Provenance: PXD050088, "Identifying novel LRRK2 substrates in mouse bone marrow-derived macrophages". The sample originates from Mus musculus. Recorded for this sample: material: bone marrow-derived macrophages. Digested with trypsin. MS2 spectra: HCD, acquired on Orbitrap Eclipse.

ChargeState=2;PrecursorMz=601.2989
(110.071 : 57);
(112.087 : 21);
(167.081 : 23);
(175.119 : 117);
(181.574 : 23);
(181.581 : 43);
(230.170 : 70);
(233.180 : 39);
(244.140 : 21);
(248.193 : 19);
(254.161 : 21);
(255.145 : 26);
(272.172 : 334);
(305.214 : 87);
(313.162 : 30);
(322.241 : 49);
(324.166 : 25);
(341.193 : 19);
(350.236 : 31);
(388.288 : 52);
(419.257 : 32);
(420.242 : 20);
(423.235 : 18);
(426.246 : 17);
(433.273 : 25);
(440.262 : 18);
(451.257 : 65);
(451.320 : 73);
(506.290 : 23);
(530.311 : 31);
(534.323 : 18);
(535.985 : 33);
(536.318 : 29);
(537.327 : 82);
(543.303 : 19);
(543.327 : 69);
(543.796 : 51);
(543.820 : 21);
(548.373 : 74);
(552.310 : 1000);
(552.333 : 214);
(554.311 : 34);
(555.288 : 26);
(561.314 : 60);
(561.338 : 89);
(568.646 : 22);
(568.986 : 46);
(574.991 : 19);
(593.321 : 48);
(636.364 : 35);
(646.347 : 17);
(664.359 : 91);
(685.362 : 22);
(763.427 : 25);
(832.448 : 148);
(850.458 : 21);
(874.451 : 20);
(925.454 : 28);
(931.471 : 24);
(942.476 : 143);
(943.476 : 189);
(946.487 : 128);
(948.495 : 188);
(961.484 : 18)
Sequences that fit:
* (+304.21)-NSSAVS(+79.97)PR (confidence 0.99)
Modified residues: a TMTpro tag on the N-terminus and phosphorylation on S6
Formula: C40[13C]7H82N13[15N]2O19P
Monoisotopic mass: 1200.5825 Da
Explained intensity: 47%
Bond coverage: 7 of 7
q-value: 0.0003
From protein: BUD13 homolog (Bud13, Q8R149)
Residues: 246-253
Neutral mass: 1200.583 Da
Order not fixed by the main ion series: none
What each peak is: prec-H3PO4 2+ at 552.310; y2 at 272.172; b6-H3PO4 at 832.448; y1 at 175.119; b4 at 664.359; whole tag at 305.214; b3 at 593.321; a4 at 636.364; b1 at 419.257; y2-NH3 at 255.145; b5 at 763.427; b2 at 506.290; y7-H3PO4 at 685.362; y2-H2O at 254.161; imm. R-NH3 at 112.087; y3-H3PO4 at 341.193; y4-H3PO4 at 440.262; b4-H2O at 646.347